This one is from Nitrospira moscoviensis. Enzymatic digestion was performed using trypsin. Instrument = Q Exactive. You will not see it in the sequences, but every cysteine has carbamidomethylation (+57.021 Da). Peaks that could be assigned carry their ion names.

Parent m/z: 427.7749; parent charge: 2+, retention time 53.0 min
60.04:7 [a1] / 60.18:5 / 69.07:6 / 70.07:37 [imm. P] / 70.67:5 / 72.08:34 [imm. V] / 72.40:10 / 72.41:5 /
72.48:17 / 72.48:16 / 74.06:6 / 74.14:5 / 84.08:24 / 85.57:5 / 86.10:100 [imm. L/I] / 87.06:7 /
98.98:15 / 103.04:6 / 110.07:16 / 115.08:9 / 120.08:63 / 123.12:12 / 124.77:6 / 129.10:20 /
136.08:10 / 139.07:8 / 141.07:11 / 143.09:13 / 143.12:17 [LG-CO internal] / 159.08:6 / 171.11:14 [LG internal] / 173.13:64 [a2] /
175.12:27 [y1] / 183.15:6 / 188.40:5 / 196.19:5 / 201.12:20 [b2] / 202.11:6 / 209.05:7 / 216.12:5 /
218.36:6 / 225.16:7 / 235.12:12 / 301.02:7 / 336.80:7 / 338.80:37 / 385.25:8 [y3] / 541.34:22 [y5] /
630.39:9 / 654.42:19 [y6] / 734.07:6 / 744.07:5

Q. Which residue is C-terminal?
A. That is arginine (R).

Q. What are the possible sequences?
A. {"SLLGVPLR": "95%"}

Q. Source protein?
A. histidine kinase (NITMOv2_0569, A0A0K2G7U8), residues 117 to 124.

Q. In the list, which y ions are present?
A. y1, y3, y5 and y6.

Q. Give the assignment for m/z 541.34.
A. m/z 541.34 corresponds to y5, i.e. the last 5 residues (GVPLR), charge 1+.